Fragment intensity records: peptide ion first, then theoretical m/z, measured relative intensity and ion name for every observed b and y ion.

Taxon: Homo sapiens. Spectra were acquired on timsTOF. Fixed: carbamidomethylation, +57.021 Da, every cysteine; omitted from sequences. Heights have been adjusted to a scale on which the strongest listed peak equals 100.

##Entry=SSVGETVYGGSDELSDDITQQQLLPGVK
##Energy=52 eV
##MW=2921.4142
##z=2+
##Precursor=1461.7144
MZ	Height	Annotation
303.203	65	y3
400.255	100	y4
513.340	64	y5
754.482	46	y7
882.541	43	y8
1024.458	36	b11
1139.485	31	b12
1268.528	36	b13
1654.901	31	y15

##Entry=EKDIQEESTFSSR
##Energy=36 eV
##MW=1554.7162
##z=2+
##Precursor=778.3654
MZ	Height	Annotation
258.145	28	b2
349.183	66	y3
373.172	66	b3
486.256	95	b4
496.251	100	y4
597.299	34	y5
614.314	94	b5
684.331	68	y6
743.357	21	b6
813.374	45	y7
872.400	26	b7
942.416	41	y8
959.432	95	b8
1060.479	41	b9
1070.475	60	y9
1183.559	36	y10
1207.548	33	b10
1298.586	50	y11
1381.612	24	b12

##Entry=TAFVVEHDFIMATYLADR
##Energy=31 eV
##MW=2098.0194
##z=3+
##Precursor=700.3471
MZ	Height	Annotation
290.146	28	y2
320.160	29	b3
361.183	38	y3
419.229	39	b4
450.217	48	b8^2
470.731	69	y8^2
474.267	45	y4
637.330	82	y5
681.332	55	b12^2
726.851	31	y12^2
731.855	43	b13^2
738.378	46	y6
791.372	44	y13^2
809.415	25	y7
840.906	37	y14^2
890.440	45	y15^2
899.426	15	b8
940.456	33	y8
963.975	100	y16^2
999.493	82	y17^2
1046.494	50	b9
1053.540	67	y9
1159.578	36	b10
1200.608	21	y10
1290.619	16	b11
1315.635	12	y11
1361.656	45	b12

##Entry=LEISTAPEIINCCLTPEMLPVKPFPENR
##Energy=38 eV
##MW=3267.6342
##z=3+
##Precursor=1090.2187
MZ	Height	Annotation
243.134	30	b2
356.218	100	b3
443.250	44	b4
515.257	39	y4
542.301	31	y9^2
544.298	26	b5
615.335	98	b6
759.378	13	y6
777.411	60	y13^2
841.430	26	b8
887.473	41	y7
954.514	37	b9
964.492	42	y16^2
1067.598	17	b10
1101.529	90	y18^2
1158.071	41	y19^2
1181.641	34	b11
1214.613	33	y20^2
1279.134	28	y21^2
1327.661	91	y22^2
1363.179	27	y23^2
1457.219	37	y25^2
1513.761	39	y26^2

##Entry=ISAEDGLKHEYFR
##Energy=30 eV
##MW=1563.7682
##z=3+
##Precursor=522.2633
MZ	Height	Annotation
322.187	8	y2
376.180	31	y5^2
401.203	16	b4
485.251	29	y3
516.230	19	b5
525.280	33	y8^2
573.251	17	b6
582.793	41	y9^2
614.293	17	y4
647.315	34	y10^2
682.833	100	y11^2
686.336	17	b7
726.349	78	y12^2
751.352	34	y5
814.430	13	b8
879.447	25	y6
992.531	14	y7
1049.553	11	y8
1164.580	29	y9
1293.622	14	y10

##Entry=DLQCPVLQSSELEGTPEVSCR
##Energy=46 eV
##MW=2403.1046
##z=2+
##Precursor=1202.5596
MZ	Height	Annotation
422.182	42	y3
517.208	47	b4
521.250	18	y4
713.329	27	b6
747.345	100	y6
826.413	17	b7
848.393	35	y7
905.415	25	y8
954.471	18	b8
1041.503	29	b9
1128.535	62	b10
1147.541	24	y10
1363.616	25	y12
1450.648	38	y13
1499.705	28	b13

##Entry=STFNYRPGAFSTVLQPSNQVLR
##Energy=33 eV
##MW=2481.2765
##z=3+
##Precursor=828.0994
MZ	Height	Annotation
387.271	35	y3
407.233	76	y7^2
462.222	58	b8^2
471.262	71	y8^2
527.804	69	y9^2
571.275	47	b10^2
613.262	44	b5
614.791	63	b11^2
627.862	73	y11^2
629.373	19	y5
665.315	74	b12^2
714.849	80	b13^2
716.405	19	y6
769.363	27	b6
771.391	91	b14^2
813.458	100	y7
835.420	47	b15^2
857.468	47	y16^2
866.416	62	b7
883.947	52	b16^2
927.463	58	b17^2
941.516	79	y8
994.474	40	b9
1017.050	21	y18^2
1048.513	17	b19^2
1054.600	64	y9
1141.542	32	b10
1153.669	20	y10
1228.575	30	b11
1329.622	14	b12
1341.749	20	y12
1428.691	43	b13
1669.833	20	b15